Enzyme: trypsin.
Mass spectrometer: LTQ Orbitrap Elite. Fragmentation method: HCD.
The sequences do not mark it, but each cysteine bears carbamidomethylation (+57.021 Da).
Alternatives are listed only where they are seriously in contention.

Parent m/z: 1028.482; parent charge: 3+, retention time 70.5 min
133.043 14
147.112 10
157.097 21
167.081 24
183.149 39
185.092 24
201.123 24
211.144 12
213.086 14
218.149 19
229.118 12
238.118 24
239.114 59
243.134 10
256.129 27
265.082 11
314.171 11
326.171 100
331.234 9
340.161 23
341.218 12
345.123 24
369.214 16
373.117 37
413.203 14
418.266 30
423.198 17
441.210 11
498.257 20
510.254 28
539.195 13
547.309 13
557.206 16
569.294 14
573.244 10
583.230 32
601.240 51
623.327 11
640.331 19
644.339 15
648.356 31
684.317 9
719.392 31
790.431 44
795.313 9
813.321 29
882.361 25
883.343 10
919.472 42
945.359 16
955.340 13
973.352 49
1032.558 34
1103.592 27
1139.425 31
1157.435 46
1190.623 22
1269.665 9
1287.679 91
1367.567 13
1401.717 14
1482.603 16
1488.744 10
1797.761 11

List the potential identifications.
THTTCPDCPSPIDLSNPSALEAATESLAK, 99%

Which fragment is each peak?
immonium C(cam) at 133.043, y1 at 147.112, internal-PS-CO at 157.097, internal-PS-H2O at 167.081, internal-PI-CO at 183.149, internal-PS at 185.092, y2-NH3 at 201.123, internal-PI at 211.144, internal-PD at 213.086, y2 at 218.149, internal-ID at 229.118, internal-PSA-H2O at 238.118, b2 at 239.114, internal-LE at 243.134, internal-PSA at 256.129, internal-ALE at 314.171, internal-PID at 326.171, y3 at 331.234, b3 at 340.161, internal-CPS at 345.123, internal-PSAL at 369.214, internal-CPD at 373.117, internal-SPID at 413.203, y4 at 418.266, b4-H2O at 423.198, b4 at 441.210, internal-PSALE at 498.257, internal-PSPID at 510.254, y5 at 547.309, internal-PDCPS at 557.206, internal-PSALEA at 569.294, a5 at 573.244, b5-H2O at 583.230, b5 at 601.240, internal-PIDLSN at 640.331, y13^2+ at 644.339, y6 at 648.356, y7 at 719.392, y8 at 790.431, b7-H2O at 795.313, b7 at 813.321, y9 at 919.472, a8 at 945.359, b8-H2O at 955.340, b8 at 973.352, y10 at 1032.558, y11 at 1103.592, b10-H2O at 1139.425, b10 at 1157.435, y12 at 1190.623, y13-H2O at 1269.665, y13 at 1287.679, b12 at 1367.567, y14 at 1401.717, b13 at 1482.603, y15 at 1488.744

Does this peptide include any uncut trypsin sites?
There are none.